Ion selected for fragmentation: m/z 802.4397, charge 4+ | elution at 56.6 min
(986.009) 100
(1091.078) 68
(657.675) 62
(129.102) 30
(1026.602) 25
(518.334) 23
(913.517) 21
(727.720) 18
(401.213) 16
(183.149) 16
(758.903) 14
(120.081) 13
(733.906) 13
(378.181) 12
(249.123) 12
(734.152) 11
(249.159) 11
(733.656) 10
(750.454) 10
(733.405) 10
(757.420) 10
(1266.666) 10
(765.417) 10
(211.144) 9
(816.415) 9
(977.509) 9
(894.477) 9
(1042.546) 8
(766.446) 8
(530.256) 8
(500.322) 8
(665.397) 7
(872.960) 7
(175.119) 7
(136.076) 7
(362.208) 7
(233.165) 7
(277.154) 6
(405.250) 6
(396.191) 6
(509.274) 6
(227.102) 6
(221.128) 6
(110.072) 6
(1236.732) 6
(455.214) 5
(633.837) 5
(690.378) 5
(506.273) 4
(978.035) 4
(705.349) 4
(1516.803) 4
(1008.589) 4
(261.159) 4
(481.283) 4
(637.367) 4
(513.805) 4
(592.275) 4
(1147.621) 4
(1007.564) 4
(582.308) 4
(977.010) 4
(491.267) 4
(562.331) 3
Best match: YLKLFTFLPLPEIDHIMQLHVKEPER
ID confidence: almost certain, 99%
Alternatives: none
Modified residues: none | Mass error: -2.0 ppm | Bonds covered: 20 of 25 | Protein: Tyrosine--tRNA ligase, mitochondrial (YARS2, Q9Y2Z4) | Position in protein: 317-342 | Organism: Homo sapiens | Observed mass: 3205.730 Da | Order not fixed by the main ion series: Y1-L2, P11-E12, M17-Q18, V21-K22, P24-E25
Explained peaks:
* 175.119 = y1
* 401.213 = y3
* 530.256 = y4
* 757.420 = y6
* 894.477 = y7
* 1007.564 = y8
* 1266.666 = y10
* 633.837 = y10 2+
* 690.378 = y11 2+
* 1516.803 = y12
* 758.903 = y12 2+
* 506.273 = y12 3+
* 816.415 = y13 2+
* 872.960 = y14 2+
* 582.308 = y14 3+
* 986.009 = y16 2+
* 657.675 = y16 3+
* 1042.546 = y17 2+
* 1091.078 = y18 2+
* 727.720 = y18 3+
* 1147.621 = y19 2+
* 765.417 = y19 3+
* 733.405 = y24 4+
* 277.154 = b2
* 405.250 = b3
* 518.334 = b4
* 665.397 = b5
* 766.446 = b6
* 913.517 = b7
* 1026.602 = b8
* 513.805 = b8 2+
* 562.331 = b9 2+
* 1236.732 = b10
* 977.010 = y16-H2O 2+
* 500.322 = b4-H2O
* 1008.589 = b8-H2O
* 249.159 = a2
* 183.149 = internal LP-CO
* 211.144 = internal LP
* 221.128 = internal FT-CO
* 227.102 = internal PE
* 233.165 = internal LF-CO
* 249.123 = internal FT
* 261.159 = internal LF
* 362.208 = internal LFT
* 378.181 = internal FTF-H2O
* 396.191 = internal FTF
* 455.214 = internal PEID
* 509.274 = internal LFTF
* 592.275 = internal PEIDH
* 110.072 = Imm-H
* 120.081 = Imm-F
* 136.076 = Imm-Y
* 733.656 = y24 4+ isotope
* 733.906 = y24 4+ 2nd isotope
* 734.152 = y24 4+ 3rd isotope

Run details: The sample was sourced from Homo sapiens. The digestion used trypsin. The experiment used HCD for fragmentation.